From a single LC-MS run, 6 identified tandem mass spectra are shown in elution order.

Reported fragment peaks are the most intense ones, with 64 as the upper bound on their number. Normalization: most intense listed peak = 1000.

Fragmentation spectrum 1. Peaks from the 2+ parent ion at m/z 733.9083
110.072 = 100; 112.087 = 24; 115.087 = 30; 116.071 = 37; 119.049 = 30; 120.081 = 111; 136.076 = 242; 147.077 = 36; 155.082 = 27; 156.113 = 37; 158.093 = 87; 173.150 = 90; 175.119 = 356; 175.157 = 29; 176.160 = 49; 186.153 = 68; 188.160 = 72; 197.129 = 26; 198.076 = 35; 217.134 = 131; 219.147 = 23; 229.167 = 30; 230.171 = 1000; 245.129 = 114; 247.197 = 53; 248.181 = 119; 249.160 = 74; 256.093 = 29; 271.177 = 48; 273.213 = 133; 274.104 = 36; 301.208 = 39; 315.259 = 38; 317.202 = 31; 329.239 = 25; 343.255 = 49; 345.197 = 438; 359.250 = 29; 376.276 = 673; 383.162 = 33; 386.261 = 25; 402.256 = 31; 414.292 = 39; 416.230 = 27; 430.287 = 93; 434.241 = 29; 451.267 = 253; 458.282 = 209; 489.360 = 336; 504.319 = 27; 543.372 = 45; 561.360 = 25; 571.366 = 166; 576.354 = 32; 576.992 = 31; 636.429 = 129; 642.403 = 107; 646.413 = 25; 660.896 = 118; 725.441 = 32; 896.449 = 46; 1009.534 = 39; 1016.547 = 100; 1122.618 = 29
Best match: (+229.16)-DLLATTGDYLR, 99%
PTMs: a TMT 6/10/11-plex tag on the N-terminus; Elemental formula: C62[13C]4H108N15[15N]O21; Calculated mass: 1465.7979 Da; Error: +2.8 ppm; Share of listed intensity explained: 52%; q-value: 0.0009; Taxon: Emiliania huxleyi; Measured neutral mass: 1465.802 Da
Assignments:
110.072 = 100 n/a; 112.087 = 24 imm R-NH3; 115.087 = 30 n/a; 116.071 = 37 n/a; 119.049 = 30 n/a; 120.081 = 111 n/a; 136.076 = 242 imm Y; 147.077 = 36 n/a; 155.082 = 27 n/a; 156.113 = 37 n/a; 158.093 = 87 y1-NH3; 173.150 = 90 n/a; 175.119 = 356 y1; 175.157 = 29 n/a; 176.160 = 49 n/a; 186.153 = 68 n/a; 188.160 = 72 n/a; 197.129 = 26 n/a; 198.076 = 35 n/a; 217.134 = 131 n/a; 219.147 = 23 n/a; 229.167 = 30 n/a; 230.171 = 1000 tag ion; 245.129 = 114 n/a; 247.197 = 53 n/a; 248.181 = 119 n/a; 249.160 = 74 n/a; 256.093 = 29 int(TGD-H2O); 271.177 = 48 y2-NH3; 273.213 = 133 n/a; 274.104 = 36 int(TGD); 301.208 = 39 n/a; 315.259 = 38 n/a; 317.202 = 31 a1; 329.239 = 25 n/a; 343.255 = 49 n/a; 345.197 = 438 b1; 359.250 = 29 n/a; 376.276 = 673 n/a; 383.162 = 33 n/a; 386.261 = 25 n/a; 402.256 = 31 n/a; 414.292 = 39 n/a; 416.230 = 27 n/a; 430.287 = 93 a2; 434.241 = 29 y3-NH3; 451.267 = 253 y3; 458.282 = 209 b2; 489.360 = 336 n/a; 504.319 = 27 n/a; 543.372 = 45 a3; 561.360 = 25 n/a; 571.366 = 166 b3; 576.354 = 32 n/a; 576.992 = 31 n/a; 636.429 = 129 n/a; 642.403 = 107 b4; 646.413 = 25 n/a; 660.896 = 118 n/a; 725.441 = 32 b5-H2O; 896.449 = 46 y8; 1009.534 = 39 y9; 1016.547 = 100 b8; 1122.618 = 29 y10

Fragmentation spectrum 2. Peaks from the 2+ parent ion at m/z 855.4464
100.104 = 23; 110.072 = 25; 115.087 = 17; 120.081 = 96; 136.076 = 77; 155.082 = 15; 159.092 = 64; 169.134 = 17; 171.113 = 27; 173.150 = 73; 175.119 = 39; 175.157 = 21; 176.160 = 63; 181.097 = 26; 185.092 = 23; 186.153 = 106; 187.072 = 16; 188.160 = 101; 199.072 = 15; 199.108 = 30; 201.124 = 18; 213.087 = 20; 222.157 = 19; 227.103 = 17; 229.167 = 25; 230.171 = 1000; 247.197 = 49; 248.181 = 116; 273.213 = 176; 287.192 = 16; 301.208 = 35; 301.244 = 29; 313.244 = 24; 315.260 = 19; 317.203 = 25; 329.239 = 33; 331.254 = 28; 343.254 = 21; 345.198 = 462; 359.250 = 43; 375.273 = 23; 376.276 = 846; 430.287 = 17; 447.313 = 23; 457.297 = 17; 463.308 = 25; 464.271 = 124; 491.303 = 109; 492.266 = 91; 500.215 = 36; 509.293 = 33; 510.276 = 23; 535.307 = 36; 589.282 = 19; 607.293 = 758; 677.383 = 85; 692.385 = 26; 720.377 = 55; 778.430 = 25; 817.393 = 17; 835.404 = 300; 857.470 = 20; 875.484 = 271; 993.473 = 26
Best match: (+229.16)-DFDIDPTWDK(+229.16), 99%
PTMs: a TMT 6/10/11-plex tag on the N-terminus and a TMT 6/10/11-plex tag on K10; Elemental formula: C73[13C]8H118N14[15N]2O24; Calculated mass: 1708.8714 Da; Error: +4.0 ppm; Share of listed intensity explained: 76%; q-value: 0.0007; Measured neutral mass: 1708.878 Da
Assignments:
100.104 = 23 n/a; 110.072 = 25 n/a; 115.087 = 17 n/a; 120.081 = 96 imm F; 136.076 = 77 n/a; 155.082 = 15 n/a; 159.092 = 64 imm W; 169.134 = 17 n/a; 171.113 = 27 int(PT-CO); 173.150 = 73 n/a; 175.119 = 39 n/a; 175.157 = 21 n/a; 176.160 = 63 n/a; 181.097 = 26 int(PT-H2O); 185.092 = 23 int(DP-CO); 186.153 = 106 n/a; 187.072 = 16 n/a; 188.160 = 101 n/a; 199.072 = 15 n/a; 199.108 = 30 int(PT); 201.124 = 18 n/a; 213.087 = 20 int(DP); 222.157 = 19 n/a; 227.103 = 17 n/a; 229.167 = 25 n/a; 230.171 = 1000 tag ion; 247.197 = 49 n/a; 248.181 = 116 n/a; 273.213 = 176 n/a; 287.192 = 16 n/a; 301.208 = 35 n/a; 301.244 = 29 n/a; 313.244 = 24 n/a; 315.260 = 19 n/a; 317.203 = 25 a1; 329.239 = 33 n/a; 331.254 = 28 n/a; 343.254 = 21 n/a; 345.198 = 462 b1; 359.250 = 43 y1-NH3; 375.273 = 23 n/a; 376.276 = 846 y1; 430.287 = 17 n/a; 447.313 = 23 n/a; 457.297 = 17 n/a; 463.308 = 25 n/a; 464.271 = 124 a2; 491.303 = 109 y2; 492.266 = 91 b2; 500.215 = 36 int(DPTW); 509.293 = 33 n/a; 510.276 = 23 n/a; 535.307 = 36 n/a; 589.282 = 19 b3-H2O; 607.293 = 758 b3; 677.383 = 85 y3; 692.385 = 26 a4; 720.377 = 55 b4; 778.430 = 25 y4; 817.393 = 17 b5-H2O; 835.404 = 300 b5; 857.470 = 20 y5-H2O; 875.484 = 271 y5; 993.473 = 26 n/a

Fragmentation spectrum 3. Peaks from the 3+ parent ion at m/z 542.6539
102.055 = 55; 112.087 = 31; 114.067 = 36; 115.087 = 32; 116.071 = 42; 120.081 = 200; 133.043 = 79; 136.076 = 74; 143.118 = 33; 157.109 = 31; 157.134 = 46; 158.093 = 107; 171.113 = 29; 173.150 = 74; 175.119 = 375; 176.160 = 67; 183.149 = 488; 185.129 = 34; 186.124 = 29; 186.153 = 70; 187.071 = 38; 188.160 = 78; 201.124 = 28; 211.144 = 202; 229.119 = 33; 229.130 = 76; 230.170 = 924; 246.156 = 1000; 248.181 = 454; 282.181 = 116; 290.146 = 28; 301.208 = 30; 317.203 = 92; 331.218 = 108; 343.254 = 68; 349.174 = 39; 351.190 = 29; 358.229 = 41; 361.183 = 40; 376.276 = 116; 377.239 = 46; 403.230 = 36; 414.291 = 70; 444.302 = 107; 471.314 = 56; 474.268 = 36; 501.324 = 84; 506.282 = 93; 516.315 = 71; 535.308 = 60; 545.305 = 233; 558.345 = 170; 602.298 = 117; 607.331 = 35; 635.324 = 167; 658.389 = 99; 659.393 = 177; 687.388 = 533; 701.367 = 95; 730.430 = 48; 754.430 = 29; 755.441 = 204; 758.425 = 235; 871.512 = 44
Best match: (+229.16)-TLGGEALPLALDAR, 99%
PTMs: a TMT 6/10/11-plex tag on the N-terminus; Elemental formula: C69[13C]4H125N18[15N]O22; Calculated mass: 1624.9351 Da; Error: +2.9 ppm; Share of listed intensity explained: 69%; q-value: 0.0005; Taxon: Emiliania huxleyi; Measured neutral mass: 1624.940 Da
Assignments:
102.055 = 55 imm E; 112.087 = 31 imm R-NH3; 114.067 = 36 n/a; 115.087 = 32 n/a; 116.071 = 42 n/a; 120.081 = 200 n/a; 133.043 = 79 n/a; 136.076 = 74 n/a; 143.118 = 33 int(LG-CO); 157.109 = 31 y1-H2O; 157.134 = 46 int(AL-CO); 158.093 = 107 y1-NH3; 171.113 = 29 int(LG); 173.150 = 74 n/a; 175.119 = 375 y1; 176.160 = 67 n/a; 183.149 = 488 int(LP-CO); 185.129 = 34 int(AL); 186.124 = 29 n/a; 186.153 = 70 n/a; 187.071 = 38 int(GE); 188.160 = 78 n/a; 201.124 = 28 int(LD-CO); 211.144 = 202 int(LP); 229.119 = 33 int(LD); 229.130 = 76 y2-NH3; 230.170 = 924 tag ion; 246.156 = 1000 y2; 248.181 = 454 n/a; 282.181 = 116 int(ALP); 290.146 = 28 n/a; 301.208 = 30 n/a; 317.203 = 92 n/a; 331.218 = 108 b1; 343.254 = 68 n/a; 349.174 = 39 n/a; 351.190 = 29 n/a; 358.229 = 41 n/a; 361.183 = 40 y3; 376.276 = 116 n/a; 377.239 = 46 n/a; 403.230 = 36 n/a; 414.291 = 70 n/a; 444.302 = 107 b2; 471.314 = 56 n/a; 474.268 = 36 y4; 501.324 = 84 b3; 506.282 = 93 n/a; 516.315 = 71 n/a; 535.308 = 60 n/a; 545.305 = 233 y5; 558.345 = 170 b4; 602.298 = 117 n/a; 607.331 = 35 n/a; 635.324 = 167 n/a; 658.389 = 99 y6; 659.393 = 177 a5; 687.388 = 533 b5; 701.367 = 95 n/a; 730.430 = 48 a6; 754.430 = 29 n/a; 755.441 = 204 y7; 758.425 = 235 b6; 871.512 = 44 b7

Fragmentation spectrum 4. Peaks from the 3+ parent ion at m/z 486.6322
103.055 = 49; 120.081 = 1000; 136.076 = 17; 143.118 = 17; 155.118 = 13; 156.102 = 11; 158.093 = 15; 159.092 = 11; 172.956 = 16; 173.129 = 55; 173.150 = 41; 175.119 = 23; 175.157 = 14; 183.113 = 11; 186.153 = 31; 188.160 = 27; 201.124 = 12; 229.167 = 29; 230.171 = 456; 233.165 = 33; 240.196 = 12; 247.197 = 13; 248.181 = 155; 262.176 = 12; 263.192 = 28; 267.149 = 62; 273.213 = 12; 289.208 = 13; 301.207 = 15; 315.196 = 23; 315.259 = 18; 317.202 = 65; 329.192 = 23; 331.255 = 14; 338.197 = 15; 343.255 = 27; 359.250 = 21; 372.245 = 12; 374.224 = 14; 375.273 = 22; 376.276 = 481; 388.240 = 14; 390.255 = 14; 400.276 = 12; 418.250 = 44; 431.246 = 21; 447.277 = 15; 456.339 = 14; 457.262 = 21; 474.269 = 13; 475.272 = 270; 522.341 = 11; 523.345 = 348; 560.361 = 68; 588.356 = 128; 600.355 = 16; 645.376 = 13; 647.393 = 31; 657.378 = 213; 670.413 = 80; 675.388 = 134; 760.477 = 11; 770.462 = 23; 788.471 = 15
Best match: (+229.16)-STGISLFFK(+229.16), 99%
PTMs: a TMT 6/10/11-plex tag on the N-terminus and a TMT 6/10/11-plex tag on K9; Elemental formula: C64[13C]8H114N12[15N]2O17; Calculated mass: 1456.8695 Da; Error: +3.6 ppm; Share of listed intensity explained: 79%; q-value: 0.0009; Measured neutral mass: 1456.875 Da
Assignments:
103.055 = 49 n/a; 120.081 = 1000 imm F; 136.076 = 17 n/a; 143.118 = 17 n/a; 155.118 = 13 n/a; 156.102 = 11 n/a; 158.093 = 15 n/a; 159.092 = 11 n/a; 172.956 = 16 n/a; 173.129 = 55 int(IS-CO); 173.150 = 41 n/a; 175.119 = 23 n/a; 175.157 = 14 n/a; 183.113 = 11 int(IS-H2O); 186.153 = 31 n/a; 188.160 = 27 n/a; 201.124 = 12 int(IS); 229.167 = 29 n/a; 230.171 = 456 tag ion; 233.165 = 33 n/a; 240.196 = 12 n/a; 247.197 = 13 n/a; 248.181 = 155 n/a; 262.176 = 12 y2^2; 263.192 = 28 n/a; 267.149 = 62 n/a; 273.213 = 12 n/a; 289.208 = 13 a1; 301.207 = 15 n/a; 315.196 = 23 n/a; 315.259 = 18 n/a; 317.202 = 65 b1; 329.192 = 23 n/a; 331.255 = 14 n/a; 338.197 = 15 n/a; 343.255 = 27 n/a; 359.250 = 21 y1-NH3; 372.245 = 12 n/a; 374.224 = 14 n/a; 375.273 = 22 n/a; 376.276 = 481 y1; 388.240 = 14 n/a; 390.255 = 14 a2; 400.276 = 12 n/a; 418.250 = 44 b2; 431.246 = 21 n/a; 447.277 = 15 a3; 456.339 = 14 n/a; 457.262 = 21 b3-H2O; 474.269 = 13 n/a; 475.272 = 270 b3; 522.341 = 11 n/a; 523.345 = 348 y2; 560.361 = 68 a4; 588.356 = 128 b4; 600.355 = 16 n/a; 645.376 = 13 n/a; 647.393 = 31 a5; 657.378 = 213 b5-H2O; 670.413 = 80 y3; 675.388 = 134 b5; 760.477 = 11 a6; 770.462 = 23 b6-H2O; 788.471 = 15 b6

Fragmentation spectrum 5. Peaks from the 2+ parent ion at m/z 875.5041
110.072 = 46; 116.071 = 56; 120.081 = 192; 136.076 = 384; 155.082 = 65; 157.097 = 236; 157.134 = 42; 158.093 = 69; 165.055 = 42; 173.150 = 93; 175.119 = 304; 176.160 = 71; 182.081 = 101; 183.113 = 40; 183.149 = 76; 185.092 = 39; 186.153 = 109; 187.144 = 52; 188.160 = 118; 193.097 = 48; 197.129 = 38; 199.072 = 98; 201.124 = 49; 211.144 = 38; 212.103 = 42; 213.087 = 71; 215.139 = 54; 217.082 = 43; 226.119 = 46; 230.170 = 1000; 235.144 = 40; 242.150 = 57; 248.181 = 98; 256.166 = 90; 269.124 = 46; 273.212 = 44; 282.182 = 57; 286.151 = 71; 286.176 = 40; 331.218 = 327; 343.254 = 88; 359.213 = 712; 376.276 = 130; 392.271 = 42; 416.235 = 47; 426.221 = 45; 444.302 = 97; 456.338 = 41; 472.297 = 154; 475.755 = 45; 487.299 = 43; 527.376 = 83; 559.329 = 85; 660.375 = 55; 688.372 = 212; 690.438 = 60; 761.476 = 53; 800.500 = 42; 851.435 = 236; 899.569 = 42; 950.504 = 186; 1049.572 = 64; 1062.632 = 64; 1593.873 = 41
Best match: (+229.16)-EISEYVVTLALQR, 99%
PTMs: a TMT 6/10/11-plex tag on the N-terminus; Elemental formula: C76[13C]4H133N18[15N]O24; Calculated mass: 1748.9875 Da; Error: +3.5 ppm; Share of listed intensity explained: 64%; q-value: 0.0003; Taxon: Emiliania huxleyi; Measured neutral mass: 1748.994 Da
Assignments:
110.072 = 46 n/a; 116.071 = 56 n/a; 120.081 = 192 n/a; 136.076 = 384 imm Y; 155.082 = 65 n/a; 157.097 = 236 n/a; 157.134 = 42 n/a; 158.093 = 69 y1-NH3; 165.055 = 42 n/a; 173.150 = 93 n/a; 175.119 = 304 y1; 176.160 = 71 n/a; 182.081 = 101 n/a; 183.113 = 40 int(IS-H2O); 183.149 = 76 n/a; 185.092 = 39 n/a; 186.153 = 109 n/a; 187.144 = 52 int(TL-CO); 188.160 = 118 n/a; 193.097 = 48 n/a; 197.129 = 38 int(TL-H2O); 199.072 = 98 int(SE-H2O); 201.124 = 49 int(IS); 211.144 = 38 n/a; 212.103 = 42 n/a; 213.087 = 71 n/a; 215.139 = 54 int(TL); 217.082 = 43 int(SE); 226.119 = 46 n/a; 230.170 = 1000 tag ion; 235.144 = 40 n/a; 242.150 = 57 int(LQ); 248.181 = 98 n/a; 256.166 = 90 n/a; 269.124 = 46 n/a; 273.212 = 44 n/a; 282.182 = 57 n/a; 286.151 = 71 y2-NH3; 286.176 = 40 int(TLA); 331.218 = 327 a1; 343.254 = 88 n/a; 359.213 = 712 b1; 376.276 = 130 n/a; 392.271 = 42 n/a; 416.235 = 47 n/a; 426.221 = 45 n/a; 444.302 = 97 a2; 456.338 = 41 n/a; 472.297 = 154 b2; 475.755 = 45 n/a; 487.299 = 43 y4; 527.376 = 83 n/a; 559.329 = 85 b3; 660.375 = 55 a4; 688.372 = 212 b4; 690.438 = 60 n/a; 761.476 = 53 n/a; 800.500 = 42 y7; 851.435 = 236 b5; 899.569 = 42 y8; 950.504 = 186 b6; 1049.572 = 64 b7; 1062.632 = 64 y9; 1593.873 = 41 n/a

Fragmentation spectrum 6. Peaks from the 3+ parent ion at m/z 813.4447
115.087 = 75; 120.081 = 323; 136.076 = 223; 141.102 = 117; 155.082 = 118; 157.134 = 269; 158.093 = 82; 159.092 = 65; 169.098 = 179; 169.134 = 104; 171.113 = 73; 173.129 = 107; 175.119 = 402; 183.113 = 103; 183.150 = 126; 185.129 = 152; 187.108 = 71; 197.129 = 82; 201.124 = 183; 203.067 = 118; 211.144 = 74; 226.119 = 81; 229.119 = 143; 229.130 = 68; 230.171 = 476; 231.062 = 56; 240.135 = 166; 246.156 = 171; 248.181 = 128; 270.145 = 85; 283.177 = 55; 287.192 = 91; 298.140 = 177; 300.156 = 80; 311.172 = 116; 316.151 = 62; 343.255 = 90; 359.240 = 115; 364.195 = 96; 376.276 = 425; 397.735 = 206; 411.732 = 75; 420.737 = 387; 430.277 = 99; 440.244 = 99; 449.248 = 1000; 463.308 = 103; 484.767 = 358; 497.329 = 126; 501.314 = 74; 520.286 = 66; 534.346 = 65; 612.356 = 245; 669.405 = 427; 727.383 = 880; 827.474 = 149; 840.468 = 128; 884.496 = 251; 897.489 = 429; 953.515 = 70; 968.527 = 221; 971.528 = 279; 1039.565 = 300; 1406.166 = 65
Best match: (+229.16)-GPLDDLGAALDSLSGGTPAAALAR, 99%
PTMs: a TMT 6/10/11-plex tag on the N-terminus; Elemental formula: C102[13C]4H177N28[15N]O36; Calculated mass: 2437.3016 Da; Error: +4.4 ppm; Share of listed intensity explained: 49%; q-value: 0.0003; Measured neutral mass: 2437.312 Da
Assignments:
115.087 = 75 n/a; 120.081 = 323 n/a; 136.076 = 223 n/a; 141.102 = 117 n/a; 155.082 = 118 n/a; 157.134 = 269 n/a; 158.093 = 82 y1-NH3; 159.092 = 65 n/a; 169.098 = 179 n/a; 169.134 = 104 n/a; 171.113 = 73 n/a; 173.129 = 107 n/a; 175.119 = 402 y1; 183.113 = 103 n/a; 183.150 = 126 n/a; 185.129 = 152 n/a; 187.108 = 71 n/a; 197.129 = 82 n/a; 201.124 = 183 n/a; 203.067 = 118 n/a; 211.144 = 74 n/a; 226.119 = 81 n/a; 229.119 = 143 n/a; 229.130 = 68 y2-NH3; 230.171 = 476 tag ion; 231.062 = 56 n/a; 240.135 = 166 int(PAA); 246.156 = 171 y2; 248.181 = 128 n/a; 270.145 = 85 int(TPA); 283.177 = 55 n/a; 287.192 = 91 b1; 298.140 = 177 int(LDS-H2O); 300.156 = 80 int(ALD); 311.172 = 116 int(PAAA); 316.151 = 62 int(LDS); 343.255 = 90 n/a; 359.240 = 115 y3; 364.195 = 96 n/a; 376.276 = 425 n/a; 397.735 = 206 n/a; 411.732 = 75 n/a; 420.737 = 387 n/a; 430.277 = 99 y4; 440.244 = 99 n/a; 449.248 = 1000 n/a; 463.308 = 103 n/a; 484.767 = 358 n/a; 497.329 = 126 b3; 501.314 = 74 y5; 520.286 = 66 n/a; 534.346 = 65 n/a; 612.356 = 245 b4; 669.405 = 427 y7; 727.383 = 880 b5; 827.474 = 149 y9; 840.468 = 128 b6; 884.496 = 251 y10; 897.489 = 429 b7; 953.515 = 70 y11-H2O; 968.527 = 221 b8; 971.528 = 279 y11; 1039.565 = 300 b9; 1406.166 = 65 n/a

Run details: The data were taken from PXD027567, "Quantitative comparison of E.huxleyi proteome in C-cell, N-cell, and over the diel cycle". The sample was obtained from Emiliania huxleyi. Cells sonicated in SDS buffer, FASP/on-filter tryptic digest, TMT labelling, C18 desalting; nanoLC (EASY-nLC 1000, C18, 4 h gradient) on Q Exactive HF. Proteins were cut into peptides with trypsin. Instrument = Q Exactive HF; fragmentation = HCD.